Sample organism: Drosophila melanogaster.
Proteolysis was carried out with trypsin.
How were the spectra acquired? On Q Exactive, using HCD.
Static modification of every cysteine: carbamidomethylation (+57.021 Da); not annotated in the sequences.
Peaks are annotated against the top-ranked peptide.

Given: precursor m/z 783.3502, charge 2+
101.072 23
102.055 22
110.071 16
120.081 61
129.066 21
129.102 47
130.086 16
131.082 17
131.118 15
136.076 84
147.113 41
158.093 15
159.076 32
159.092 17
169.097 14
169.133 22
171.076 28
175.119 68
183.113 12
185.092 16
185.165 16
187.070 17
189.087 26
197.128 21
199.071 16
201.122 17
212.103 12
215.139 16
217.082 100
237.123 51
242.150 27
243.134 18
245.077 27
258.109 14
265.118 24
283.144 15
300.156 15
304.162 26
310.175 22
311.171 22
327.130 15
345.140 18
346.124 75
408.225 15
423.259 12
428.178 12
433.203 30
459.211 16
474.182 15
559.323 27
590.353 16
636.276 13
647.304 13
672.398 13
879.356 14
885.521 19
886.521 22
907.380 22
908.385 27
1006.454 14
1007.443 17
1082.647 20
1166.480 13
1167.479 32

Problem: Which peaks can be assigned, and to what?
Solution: {"175.119": "y1", "304.162": "y2", "433.203": "y3", "647.304": "y5", "907.380": "y7", "1006.454": "y8", "1166.480": "y9", "159.076": "b2", "158.093": "y1-NH3", "131.082": "a2", "101.072": "immonium Q", "102.055": "immonium E"}

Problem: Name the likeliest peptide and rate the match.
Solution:
#1 SALQCVMEVDEER (confidence 99%)